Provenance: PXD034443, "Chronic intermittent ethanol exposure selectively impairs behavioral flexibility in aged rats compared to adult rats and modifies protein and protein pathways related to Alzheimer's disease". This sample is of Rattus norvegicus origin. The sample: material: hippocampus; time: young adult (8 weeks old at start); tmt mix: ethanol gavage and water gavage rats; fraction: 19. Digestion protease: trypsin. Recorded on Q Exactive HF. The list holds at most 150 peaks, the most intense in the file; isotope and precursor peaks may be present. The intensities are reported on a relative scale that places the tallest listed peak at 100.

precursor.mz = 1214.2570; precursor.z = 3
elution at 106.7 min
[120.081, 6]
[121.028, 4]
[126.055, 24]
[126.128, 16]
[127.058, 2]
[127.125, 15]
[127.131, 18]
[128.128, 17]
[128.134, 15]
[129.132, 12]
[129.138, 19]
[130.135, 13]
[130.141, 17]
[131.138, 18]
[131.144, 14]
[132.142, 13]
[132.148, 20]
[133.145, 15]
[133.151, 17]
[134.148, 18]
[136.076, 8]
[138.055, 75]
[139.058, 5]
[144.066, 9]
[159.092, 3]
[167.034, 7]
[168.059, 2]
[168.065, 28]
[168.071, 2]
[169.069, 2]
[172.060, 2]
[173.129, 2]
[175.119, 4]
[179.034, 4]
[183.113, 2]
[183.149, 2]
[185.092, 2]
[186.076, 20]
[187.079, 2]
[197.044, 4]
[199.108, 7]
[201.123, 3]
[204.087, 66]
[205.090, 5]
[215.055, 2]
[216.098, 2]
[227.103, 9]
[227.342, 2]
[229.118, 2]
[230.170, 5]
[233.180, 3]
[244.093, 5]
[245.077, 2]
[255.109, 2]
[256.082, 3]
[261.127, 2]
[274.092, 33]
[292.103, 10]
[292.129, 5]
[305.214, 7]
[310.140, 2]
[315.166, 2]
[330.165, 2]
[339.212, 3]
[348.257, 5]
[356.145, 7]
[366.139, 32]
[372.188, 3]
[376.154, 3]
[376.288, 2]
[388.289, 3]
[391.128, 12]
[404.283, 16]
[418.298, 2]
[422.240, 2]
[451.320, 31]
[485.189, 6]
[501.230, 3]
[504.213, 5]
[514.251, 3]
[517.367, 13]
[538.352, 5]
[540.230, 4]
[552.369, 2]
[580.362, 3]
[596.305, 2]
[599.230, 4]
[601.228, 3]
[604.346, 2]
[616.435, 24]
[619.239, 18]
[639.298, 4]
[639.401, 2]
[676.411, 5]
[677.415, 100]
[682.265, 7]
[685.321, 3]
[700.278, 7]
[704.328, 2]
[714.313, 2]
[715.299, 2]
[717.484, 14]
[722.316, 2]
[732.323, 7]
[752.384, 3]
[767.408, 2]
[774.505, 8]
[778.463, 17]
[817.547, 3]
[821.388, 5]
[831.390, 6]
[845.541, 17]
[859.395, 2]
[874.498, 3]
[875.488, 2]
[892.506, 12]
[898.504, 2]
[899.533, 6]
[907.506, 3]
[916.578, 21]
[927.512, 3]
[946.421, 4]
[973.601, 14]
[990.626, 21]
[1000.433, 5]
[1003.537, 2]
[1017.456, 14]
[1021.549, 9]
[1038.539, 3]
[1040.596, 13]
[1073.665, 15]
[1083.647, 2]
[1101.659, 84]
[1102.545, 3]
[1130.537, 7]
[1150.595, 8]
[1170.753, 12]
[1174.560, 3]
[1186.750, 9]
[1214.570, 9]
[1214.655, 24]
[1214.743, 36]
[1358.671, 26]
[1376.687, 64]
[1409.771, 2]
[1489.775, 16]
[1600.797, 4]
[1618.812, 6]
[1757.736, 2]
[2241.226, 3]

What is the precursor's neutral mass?
Multiplying (m/z − 1.00728) by 3 gives a neutral mass of 3639.749 Da.

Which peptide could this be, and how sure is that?
NEM(ox)LDIVDAIYQMVGNTVELPEEENTPEK(tmtpro)
Confidence in the match: very high, 99%

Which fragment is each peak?
- y3, 677.415
- y9, 1376.687
- y1, 451.320
- y9-H2O, 1358.671
- reporter, 132.148
- reporter, 129.138
- reporter, 131.138
- reporter, 127.131
- b5, 619.239
- reporter, 134.148
- reporter, 128.128
- reporter, 130.141
- y4, 778.463
- reporter, 133.151
- y10, 1489.775
- reporter, 126.128
- reporter, 133.145
- reporter, 128.134
- reporter, 127.125
- b9, 1017.456
- reporter, 131.144
- reporter, 130.135
- reporter, 132.142
- b3, 391.128
- y5, 892.506
- reporter, 129.132
- y6, 1021.549
- immonium Y, 136.076
- y7, 1150.595
- internal-PEEENT, 700.278
- b10, 1130.537
- internal-PEE, 356.145
- b6, 732.323
- tag ion, 305.214
- y11, 1618.812
- b7, 831.390
- internal-PEEE, 485.189
- b9-NH3, 1000.433
- b2, 244.093
- b4, 504.213
- y11-H2O, 1600.797
- internal-PEEEN, 599.230
- b8, 946.421
- y2, 580.362
- internal-M(ox)LD, 376.154
- y5-H2O, 874.498
- a10, 1102.545
- internal-VGNT, 372.188
- b5-H2O, 601.228
- y3++, 339.212
- a2, 216.098
- b6-NH3, 715.299
- internal-TVE, 330.165
- y6-H2O, 1003.537
- b6-H2O, 714.313
- a6, 704.328
- internal-NTV, 315.166

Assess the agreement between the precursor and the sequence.
Taking 1214.2572 as the calculated m/z, the error equals -0.1 ppm.